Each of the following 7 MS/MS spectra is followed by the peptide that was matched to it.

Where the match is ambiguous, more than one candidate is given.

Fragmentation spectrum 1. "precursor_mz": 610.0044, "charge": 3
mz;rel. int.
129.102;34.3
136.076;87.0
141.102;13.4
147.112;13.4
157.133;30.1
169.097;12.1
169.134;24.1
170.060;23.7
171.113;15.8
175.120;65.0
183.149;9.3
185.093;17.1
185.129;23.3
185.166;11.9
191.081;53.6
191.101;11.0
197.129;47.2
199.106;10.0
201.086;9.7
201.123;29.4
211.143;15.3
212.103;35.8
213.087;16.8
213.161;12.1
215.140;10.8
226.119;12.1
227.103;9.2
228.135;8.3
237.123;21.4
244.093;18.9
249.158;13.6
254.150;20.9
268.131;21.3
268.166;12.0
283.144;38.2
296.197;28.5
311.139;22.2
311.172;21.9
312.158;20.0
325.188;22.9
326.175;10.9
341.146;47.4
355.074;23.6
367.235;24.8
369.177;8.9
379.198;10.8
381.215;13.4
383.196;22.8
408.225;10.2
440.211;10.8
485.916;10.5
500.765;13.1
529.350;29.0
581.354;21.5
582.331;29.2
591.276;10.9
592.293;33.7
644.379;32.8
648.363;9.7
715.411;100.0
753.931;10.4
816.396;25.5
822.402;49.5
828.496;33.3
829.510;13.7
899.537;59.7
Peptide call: VC(cam)LSGLDAIALADQLIR
Estimated confidence: 0.90
Formula: C79H138N22O25S
Matched intensity: 22%
Bond coverage: 7 of 16
Precursor neutral mass: 1826.991 Da
Labelled peaks:
175.120  y1
529.350  y4
644.379  y5
715.411  y6
816.396  b8
828.496  y7
899.537  y8

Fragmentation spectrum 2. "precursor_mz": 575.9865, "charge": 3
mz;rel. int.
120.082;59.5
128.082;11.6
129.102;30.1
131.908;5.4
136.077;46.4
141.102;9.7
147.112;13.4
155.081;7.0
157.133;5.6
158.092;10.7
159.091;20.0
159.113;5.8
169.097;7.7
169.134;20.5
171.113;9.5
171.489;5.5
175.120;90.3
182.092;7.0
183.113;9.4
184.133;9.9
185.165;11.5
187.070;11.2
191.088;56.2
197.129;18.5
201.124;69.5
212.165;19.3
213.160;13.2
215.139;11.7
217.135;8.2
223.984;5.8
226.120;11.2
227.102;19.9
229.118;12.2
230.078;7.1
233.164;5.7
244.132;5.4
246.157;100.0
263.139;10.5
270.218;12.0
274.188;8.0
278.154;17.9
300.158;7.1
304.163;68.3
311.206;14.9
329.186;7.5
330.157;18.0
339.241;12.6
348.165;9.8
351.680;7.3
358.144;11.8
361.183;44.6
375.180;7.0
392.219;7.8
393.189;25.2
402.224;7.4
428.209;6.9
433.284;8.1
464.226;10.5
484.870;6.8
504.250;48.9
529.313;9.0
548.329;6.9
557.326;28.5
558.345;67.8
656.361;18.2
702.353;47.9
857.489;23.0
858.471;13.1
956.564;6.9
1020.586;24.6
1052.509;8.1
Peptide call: DLAGTVVLVGVPTPEMK
Estimated confidence: 0.90
Formula: C77H132N18O24S
Matched intensity: 19%
Bond coverage: 7 of 16
Precursor neutral mass: 1724.938 Da
Labelled peaks:
129.102  y1-H2O
147.112  y1
201.124  a2
229.118  b2
278.154  y2
300.158  b3
351.680  y6²⁺
504.250  y4
656.361  b7
702.353  y6

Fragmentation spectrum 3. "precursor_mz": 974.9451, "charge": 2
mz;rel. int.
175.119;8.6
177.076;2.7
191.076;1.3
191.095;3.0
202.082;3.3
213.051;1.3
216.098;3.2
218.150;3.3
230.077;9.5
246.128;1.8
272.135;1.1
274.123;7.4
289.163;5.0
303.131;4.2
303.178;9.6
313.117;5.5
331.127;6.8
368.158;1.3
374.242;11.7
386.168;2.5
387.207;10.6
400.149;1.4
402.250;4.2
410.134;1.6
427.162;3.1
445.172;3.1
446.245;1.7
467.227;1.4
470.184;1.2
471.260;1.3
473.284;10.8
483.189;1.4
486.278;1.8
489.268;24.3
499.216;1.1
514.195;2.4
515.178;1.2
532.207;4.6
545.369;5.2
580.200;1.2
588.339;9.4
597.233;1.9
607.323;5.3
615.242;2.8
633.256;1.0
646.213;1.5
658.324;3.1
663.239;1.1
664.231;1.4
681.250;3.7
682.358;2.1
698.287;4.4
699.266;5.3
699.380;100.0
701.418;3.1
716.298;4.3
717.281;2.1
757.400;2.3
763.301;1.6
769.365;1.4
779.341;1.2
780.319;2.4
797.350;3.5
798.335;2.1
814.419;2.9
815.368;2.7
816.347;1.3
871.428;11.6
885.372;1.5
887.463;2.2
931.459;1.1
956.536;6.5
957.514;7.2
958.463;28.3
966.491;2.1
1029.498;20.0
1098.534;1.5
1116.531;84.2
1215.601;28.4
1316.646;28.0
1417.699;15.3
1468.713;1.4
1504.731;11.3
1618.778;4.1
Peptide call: NDTNSTTVSASGDPEALNR
Estimated confidence: 0.99
Formula: C76H125N25O35
Matched intensity: 71%
Bond coverage: 16 of 18
Precursor neutral mass: 1947.876 Da
Labelled peaks:
175.119  y1
202.082  a2
213.051  b2-NH3
216.098  TN internal
230.077  b2
272.135  y2-NH3
289.163  y2
303.131  a3
313.117  b3-H2O
331.127  b3
402.250  y3
427.162  b4-H2O
445.172  b4
473.284  y4
514.195  b5-H2O
515.178  b5-NH3
532.207  b5
615.242  b6-H2O
633.256  b6
682.358  y6-NH3
699.380  y6
716.298  b7-H2O
717.281  b7-NH3
814.419  y7
815.368  b8-H2O
816.347  b8-NH3
871.428  y8
958.463  y9
1029.498  y10
1098.534  y11-H2O
1116.531  y11
1215.601  y12
1316.646  y13
1417.699  y14
1504.731  y15
1618.778  y16

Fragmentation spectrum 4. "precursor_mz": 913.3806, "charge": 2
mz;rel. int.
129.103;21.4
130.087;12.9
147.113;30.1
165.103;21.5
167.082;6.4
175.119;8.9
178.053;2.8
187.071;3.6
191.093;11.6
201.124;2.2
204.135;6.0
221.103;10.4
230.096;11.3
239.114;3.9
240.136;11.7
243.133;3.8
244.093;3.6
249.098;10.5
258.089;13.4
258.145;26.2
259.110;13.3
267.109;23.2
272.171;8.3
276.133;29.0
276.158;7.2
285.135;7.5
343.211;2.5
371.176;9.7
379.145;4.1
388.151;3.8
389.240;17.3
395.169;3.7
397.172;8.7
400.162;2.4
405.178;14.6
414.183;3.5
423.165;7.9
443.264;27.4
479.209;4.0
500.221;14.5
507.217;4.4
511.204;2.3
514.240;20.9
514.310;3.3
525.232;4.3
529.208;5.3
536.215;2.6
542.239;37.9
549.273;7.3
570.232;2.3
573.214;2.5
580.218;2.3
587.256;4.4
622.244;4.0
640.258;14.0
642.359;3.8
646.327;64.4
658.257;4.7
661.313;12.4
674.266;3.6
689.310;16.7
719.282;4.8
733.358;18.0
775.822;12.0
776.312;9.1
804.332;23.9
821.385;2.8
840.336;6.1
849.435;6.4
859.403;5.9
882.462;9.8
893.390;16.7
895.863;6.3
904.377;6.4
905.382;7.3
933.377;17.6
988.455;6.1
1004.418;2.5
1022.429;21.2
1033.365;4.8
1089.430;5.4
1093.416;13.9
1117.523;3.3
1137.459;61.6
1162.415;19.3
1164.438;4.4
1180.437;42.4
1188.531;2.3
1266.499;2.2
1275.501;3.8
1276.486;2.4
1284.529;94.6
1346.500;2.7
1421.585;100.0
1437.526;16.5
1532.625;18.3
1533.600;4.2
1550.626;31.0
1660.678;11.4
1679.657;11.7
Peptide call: FQEHFDEC(cam)SPC(cam)LEK
Estimated confidence: 0.99
Formula: C78H112N20O27S2
Matched intensity: 75%
Bond coverage: 12 of 13
Precursor neutral mass: 1824.747 Da
Labelled peaks:
129.103  y1-H2O
130.087  y1-NH3
147.113  y1
239.114  EH-CO internal
243.133  LE internal
249.098  EH-H2O internal
258.145  y2-H2O
259.110  b2-NH3
267.109  EH internal
276.133  b2
276.158  y2
285.135  HF internal
371.176  PC(cam)L internal
388.151  b3-NH3
389.240  y3
395.169  QEH internal
400.162  HFD internal
405.178  b3
500.221  PC(cam)LE internal
514.240  a4
529.208  EHFD internal
542.239  b4
549.273  y4
646.327  y5
661.313  a5
689.310  b5
733.358  y6
775.822  y12²⁺
804.332  b6
840.336  b13²⁺
893.390  y7
904.377  p-H2O²⁺
905.382  a7
933.377  b7
1004.418  y8-H2O
1022.429  y8
1093.416  b8
1137.459  y9
1162.415  b9-H2O
1180.437  b9
1284.529  y10
1421.585  y11
1437.526  b11
1532.625  y12-H2O
1533.600  b12-NH3
1550.626  b12
1660.678  y13-H2O
1679.657  b13

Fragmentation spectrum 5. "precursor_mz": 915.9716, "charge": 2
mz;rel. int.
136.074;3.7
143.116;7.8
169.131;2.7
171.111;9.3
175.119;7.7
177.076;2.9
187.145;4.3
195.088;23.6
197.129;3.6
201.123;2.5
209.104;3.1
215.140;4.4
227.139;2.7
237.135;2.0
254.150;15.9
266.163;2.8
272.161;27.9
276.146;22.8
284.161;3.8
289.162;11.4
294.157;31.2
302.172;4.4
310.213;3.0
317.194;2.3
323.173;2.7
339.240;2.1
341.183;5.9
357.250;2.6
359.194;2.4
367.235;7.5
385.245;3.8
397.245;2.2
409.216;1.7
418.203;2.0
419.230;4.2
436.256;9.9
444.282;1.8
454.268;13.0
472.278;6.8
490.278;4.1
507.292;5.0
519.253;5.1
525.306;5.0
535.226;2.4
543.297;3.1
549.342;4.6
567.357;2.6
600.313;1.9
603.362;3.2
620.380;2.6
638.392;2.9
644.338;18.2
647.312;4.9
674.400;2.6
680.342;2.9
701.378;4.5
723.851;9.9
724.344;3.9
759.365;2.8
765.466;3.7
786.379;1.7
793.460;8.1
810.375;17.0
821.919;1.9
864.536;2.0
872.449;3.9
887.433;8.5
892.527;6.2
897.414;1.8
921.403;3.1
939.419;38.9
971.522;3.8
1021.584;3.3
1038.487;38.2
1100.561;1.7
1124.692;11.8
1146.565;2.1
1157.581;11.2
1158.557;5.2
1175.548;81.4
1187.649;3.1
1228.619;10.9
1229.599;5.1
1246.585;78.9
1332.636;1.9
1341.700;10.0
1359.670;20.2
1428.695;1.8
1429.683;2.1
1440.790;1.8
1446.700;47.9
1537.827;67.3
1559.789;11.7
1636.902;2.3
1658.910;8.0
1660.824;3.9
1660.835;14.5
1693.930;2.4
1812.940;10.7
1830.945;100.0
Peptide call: GITISIAHVEYQTENR
Estimated confidence: 0.99
Formula: C79H127N23O27
Matched intensity: 63%
Bond coverage: 14 of 15
Precursor neutral mass: 1829.929 Da
Labelled peaks:
136.074  Y immonium
143.116  a2
171.111  b2
175.119  y1
187.145  IT-CO internal
197.129  IT-H2O internal
201.123  IS internal
209.104  AH internal
215.140  IT internal
237.135  HV internal
254.150  b3-H2O
272.161  b3
284.161  TIS-H2O internal
289.162  y2
302.172  TIS internal
357.250  a4
367.235  b4-H2O
385.245  b4
418.203  y3
444.282  a5
454.268  b5-H2O
472.278  b5
519.253  y4
567.357  b6-H2O
638.392  b7-H2O
647.312  y5
680.342  y11²⁺
723.851  y12²⁺
765.466  a8
793.460  b8
810.375  y6
821.919  y14-H2O²⁺
864.536  a9
892.527  b9
921.403  y7-H2O
939.419  y7
1038.487  y8
1175.548  y9
1246.585  y10
1359.670  y11
1428.695  y12-H2O
1429.683  y12-NH3
1446.700  y12
1559.789  y13
1660.824  y14
1830.945  p

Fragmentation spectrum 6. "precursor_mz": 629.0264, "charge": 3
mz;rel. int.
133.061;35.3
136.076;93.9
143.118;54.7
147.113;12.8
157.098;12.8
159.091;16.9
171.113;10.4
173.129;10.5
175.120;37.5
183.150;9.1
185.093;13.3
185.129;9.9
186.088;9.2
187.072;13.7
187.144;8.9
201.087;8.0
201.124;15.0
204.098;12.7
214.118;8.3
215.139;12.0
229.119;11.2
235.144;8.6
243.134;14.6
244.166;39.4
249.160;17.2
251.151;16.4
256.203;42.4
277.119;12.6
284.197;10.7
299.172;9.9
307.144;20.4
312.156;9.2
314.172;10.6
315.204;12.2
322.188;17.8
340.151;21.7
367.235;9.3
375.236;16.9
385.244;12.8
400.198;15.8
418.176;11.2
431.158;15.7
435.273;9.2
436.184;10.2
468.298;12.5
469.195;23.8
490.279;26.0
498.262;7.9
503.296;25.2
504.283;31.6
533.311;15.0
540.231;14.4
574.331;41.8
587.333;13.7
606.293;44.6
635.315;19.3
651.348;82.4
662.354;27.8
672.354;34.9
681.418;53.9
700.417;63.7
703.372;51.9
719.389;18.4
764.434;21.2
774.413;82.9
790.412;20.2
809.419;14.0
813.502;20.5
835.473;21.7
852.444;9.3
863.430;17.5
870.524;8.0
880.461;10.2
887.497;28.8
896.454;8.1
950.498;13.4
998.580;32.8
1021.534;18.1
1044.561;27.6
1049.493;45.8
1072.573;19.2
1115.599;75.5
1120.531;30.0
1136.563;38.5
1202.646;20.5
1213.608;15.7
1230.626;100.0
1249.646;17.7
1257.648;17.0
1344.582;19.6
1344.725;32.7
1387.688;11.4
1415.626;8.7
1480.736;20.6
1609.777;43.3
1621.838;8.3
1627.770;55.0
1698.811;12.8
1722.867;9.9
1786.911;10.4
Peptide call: LHAPAPILGQLAEAGLTGR
Estimated confidence: 0.99
Formula: C84H141N25O24
Matched intensity: 22%
Bond coverage: 13 of 18
Precursor neutral mass: 1884.057 Da
Labelled peaks:
175.120  y1
251.151  b2
284.197  ILG internal
299.172  LGQ internal
314.172  LAE internal
322.188  b3
490.279  b5
503.296  y5
574.331  y6
587.333  b6
700.417  b7
703.372  y7
774.413  y8
813.502  b8
870.524  b9
887.497  y9
998.580  b10
1072.573  y11

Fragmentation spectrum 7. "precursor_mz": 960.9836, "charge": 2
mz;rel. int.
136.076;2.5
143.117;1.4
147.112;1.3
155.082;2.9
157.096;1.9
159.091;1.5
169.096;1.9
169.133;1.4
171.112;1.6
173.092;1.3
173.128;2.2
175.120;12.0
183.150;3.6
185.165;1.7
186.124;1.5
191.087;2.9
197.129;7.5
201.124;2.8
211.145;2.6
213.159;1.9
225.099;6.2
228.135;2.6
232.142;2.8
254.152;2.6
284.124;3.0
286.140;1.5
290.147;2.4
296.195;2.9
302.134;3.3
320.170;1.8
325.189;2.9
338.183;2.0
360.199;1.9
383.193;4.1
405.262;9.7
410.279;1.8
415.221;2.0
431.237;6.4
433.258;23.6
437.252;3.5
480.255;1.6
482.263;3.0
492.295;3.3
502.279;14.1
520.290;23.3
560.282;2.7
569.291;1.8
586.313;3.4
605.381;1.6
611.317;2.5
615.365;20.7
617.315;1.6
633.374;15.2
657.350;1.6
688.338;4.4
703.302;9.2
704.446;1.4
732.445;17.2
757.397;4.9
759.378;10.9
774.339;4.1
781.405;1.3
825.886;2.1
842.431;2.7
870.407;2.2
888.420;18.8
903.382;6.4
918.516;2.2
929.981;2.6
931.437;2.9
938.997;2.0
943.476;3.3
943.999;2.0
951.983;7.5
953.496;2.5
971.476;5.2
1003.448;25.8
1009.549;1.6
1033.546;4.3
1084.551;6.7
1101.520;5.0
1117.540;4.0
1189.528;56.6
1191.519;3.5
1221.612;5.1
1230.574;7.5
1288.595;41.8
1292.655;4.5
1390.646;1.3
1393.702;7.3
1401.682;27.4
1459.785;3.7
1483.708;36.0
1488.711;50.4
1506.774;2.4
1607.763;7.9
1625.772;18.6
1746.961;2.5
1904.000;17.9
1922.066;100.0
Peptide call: GVAPLPGVEVVEAPGSGDDR
Estimated confidence: 0.90
Formula: C82H133N23O30
Matched intensity: 13%
Bond coverage: 12 of 19
Precursor neutral mass: 1919.953 Da
Labelled peaks:
157.096  b2
175.120  y1
228.135  b3
290.147  y2
325.189  b4
703.302  y7
774.339  y8
903.382  y9
951.983  p-H2O²⁺
1101.520  y11
1230.574  y12
1459.785  b16
1483.708  y15

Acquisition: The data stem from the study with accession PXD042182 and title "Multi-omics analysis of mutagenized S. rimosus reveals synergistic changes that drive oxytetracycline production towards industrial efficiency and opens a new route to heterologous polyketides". The sample is from Streptomyces rimosus subsp. rimosus. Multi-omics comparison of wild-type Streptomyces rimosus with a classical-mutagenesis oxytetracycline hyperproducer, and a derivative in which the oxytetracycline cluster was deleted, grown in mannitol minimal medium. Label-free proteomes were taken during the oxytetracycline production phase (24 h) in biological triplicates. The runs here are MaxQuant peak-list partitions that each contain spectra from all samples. Enzyme used for proteolysis: trypsin. The instrument in this experiment was Q Exactive HF. Processing: isotope clusters collapsed and converted to charge 1; other peaks left as measured.